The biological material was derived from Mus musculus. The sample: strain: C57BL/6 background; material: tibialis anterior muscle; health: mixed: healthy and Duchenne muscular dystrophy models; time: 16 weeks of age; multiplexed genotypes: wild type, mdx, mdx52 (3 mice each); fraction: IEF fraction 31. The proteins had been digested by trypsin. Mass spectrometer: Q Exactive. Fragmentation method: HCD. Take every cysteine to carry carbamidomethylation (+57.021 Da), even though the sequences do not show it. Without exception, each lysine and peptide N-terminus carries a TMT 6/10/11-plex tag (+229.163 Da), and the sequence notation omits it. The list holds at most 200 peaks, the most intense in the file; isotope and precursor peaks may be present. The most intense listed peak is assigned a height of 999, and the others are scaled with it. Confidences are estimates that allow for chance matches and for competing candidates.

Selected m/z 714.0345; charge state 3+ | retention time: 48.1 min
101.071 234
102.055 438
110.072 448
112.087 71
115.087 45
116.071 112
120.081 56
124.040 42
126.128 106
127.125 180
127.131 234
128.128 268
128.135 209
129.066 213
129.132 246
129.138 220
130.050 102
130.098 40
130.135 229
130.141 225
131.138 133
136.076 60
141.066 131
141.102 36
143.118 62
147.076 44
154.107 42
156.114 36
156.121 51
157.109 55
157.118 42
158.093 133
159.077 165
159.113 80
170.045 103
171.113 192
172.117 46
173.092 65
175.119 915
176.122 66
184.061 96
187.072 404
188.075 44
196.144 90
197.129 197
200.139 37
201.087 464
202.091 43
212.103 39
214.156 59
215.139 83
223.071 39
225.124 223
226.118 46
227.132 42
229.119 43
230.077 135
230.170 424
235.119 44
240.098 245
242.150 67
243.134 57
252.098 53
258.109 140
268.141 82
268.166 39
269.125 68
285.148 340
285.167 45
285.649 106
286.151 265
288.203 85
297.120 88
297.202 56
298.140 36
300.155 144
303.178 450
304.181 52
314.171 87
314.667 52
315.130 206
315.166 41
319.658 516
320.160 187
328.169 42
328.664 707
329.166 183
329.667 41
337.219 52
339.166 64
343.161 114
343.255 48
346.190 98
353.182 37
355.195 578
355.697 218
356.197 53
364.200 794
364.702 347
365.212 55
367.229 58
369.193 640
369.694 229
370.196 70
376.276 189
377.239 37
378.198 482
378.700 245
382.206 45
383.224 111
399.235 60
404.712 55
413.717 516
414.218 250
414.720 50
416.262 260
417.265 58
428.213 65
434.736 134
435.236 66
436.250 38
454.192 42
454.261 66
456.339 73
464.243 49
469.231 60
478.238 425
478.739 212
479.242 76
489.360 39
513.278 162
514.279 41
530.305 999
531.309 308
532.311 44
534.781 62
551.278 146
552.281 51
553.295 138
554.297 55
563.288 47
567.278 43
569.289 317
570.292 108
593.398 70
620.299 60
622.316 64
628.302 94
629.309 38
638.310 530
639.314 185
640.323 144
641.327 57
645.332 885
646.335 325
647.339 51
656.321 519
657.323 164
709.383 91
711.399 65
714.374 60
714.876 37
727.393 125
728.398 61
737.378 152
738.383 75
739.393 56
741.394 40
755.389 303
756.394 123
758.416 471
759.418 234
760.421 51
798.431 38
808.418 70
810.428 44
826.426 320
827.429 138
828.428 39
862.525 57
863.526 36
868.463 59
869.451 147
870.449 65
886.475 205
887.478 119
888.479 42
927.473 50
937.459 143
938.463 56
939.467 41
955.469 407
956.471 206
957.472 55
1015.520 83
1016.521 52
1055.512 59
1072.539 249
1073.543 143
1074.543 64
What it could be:
1) H[Oxidation]ADSVAELGEQIDNLQR [moderate]
Matched peaks:
175.119: y1
303.178: y2
416.262: y3
530.305: y4
645.332: y5
758.416: y6
886.475: y7
1015.520: y8
1072.539: y9
383.224: b1
454.261: b2
569.289: b3
285.148: b3++
656.321: b4
328.664: b4++
755.389: b5
378.198: b5++
826.426: b6
413.717: b6++
955.469: b7
478.238: b7++
534.781: b8++
563.288: b9++
157.109: y1-H2O
158.093: y1-NH3
285.167: y2-H2O
399.235: y3-NH3
513.278: y4-NH3
628.302: y5-NH3
741.394: y6-NH3
868.463: y7-H2O
869.451: y7-NH3
434.736: y7-H2O++
1055.512: y9-NH3
436.250: b2-H2O
551.278: b3-H2O
638.310: b4-H2O
319.658: b4-H2O++
737.378: b5-H2O
369.193: b5-H2O++
808.418: b6-H2O
404.712: b6-H2O++
937.459: b7-H2O
469.231: b7-H2O++
727.393: a5
798.431: a6
927.473: a7
143.118: int. VA-CO
159.077: int. AD-CO
171.113: int. VA
173.092: int. AE-CO
187.072: int. AD
201.087: int. AE
214.156: int. QI-CO
215.139: int. EL-CO
225.124: int. EL-H2O
229.119: int. ID
230.077: int. DN
240.098: int. EQ-H2O
242.150: int. QI
243.134: int. EL
258.109: int. EQ
297.120: int. GEQ-H2O
300.155: int. VAE
314.171: int. AEL
315.130: int. GEQ
343.161: int. IDN
428.213: int. LGEQ
101.071: imm(Q)
102.055: imm(E)
110.072: imm(H)
112.087: imm(R-NH3)
230.170: whole tag
126.128: reporter ion
127.125: reporter ion
127.131: reporter ion
128.128: reporter ion
128.135: reporter ion
129.132: reporter ion
129.138: reporter ion
130.135: reporter ion
130.141: reporter ion
131.138: reporter ion
172.117: int. VA M+1
176.122: y1 M+1
188.075: int. AD M+1
202.091: int. AE M+1
285.649: b3++ M+1
304.181: y2 M+1
320.160: b4-H2O++ M+1
329.166: b4++ M+1
329.667: b4++ M+2
369.694: b5-H2O++ M+1
370.196: b5-H2O++ M+2
378.700: b5++ M+1
414.218: b6++ M+1
414.720: b6++ M+2
417.265: y3 M+1
435.236: y7-H2O++ M+1
478.739: b7++ M+1
479.242: b7++ M+2
514.279: y4-NH3 M+1
531.309: y4 M+1
532.311: y4 M+2
552.281: b3-H2O M+1
570.292: b3 M+1
629.309: y5-NH3 M+1
639.314: b4-H2O M+1
640.323: b4-H2O M+2
641.327: b4-H2O M+3
646.335: y5 M+1
647.339: y5 M+2
657.323: b4 M+1
728.398: a5 M+1
738.383: b5-H2O M+1
739.393: b5-H2O M+2
756.394: b5 M+1
759.418: y6 M+1
760.421: y6 M+2
827.429: b6 M+1
828.428: b6 M+2
870.449: y7-NH3 M+1
887.478: y7 M+1
888.479: y7 M+2
938.463: b7-H2O M+1
939.467: b7-H2O M+2
956.471: b7 M+1
957.472: b7 M+2
1016.521: y8 M+1
1073.543: y9 M+1
1074.543: y9 M+2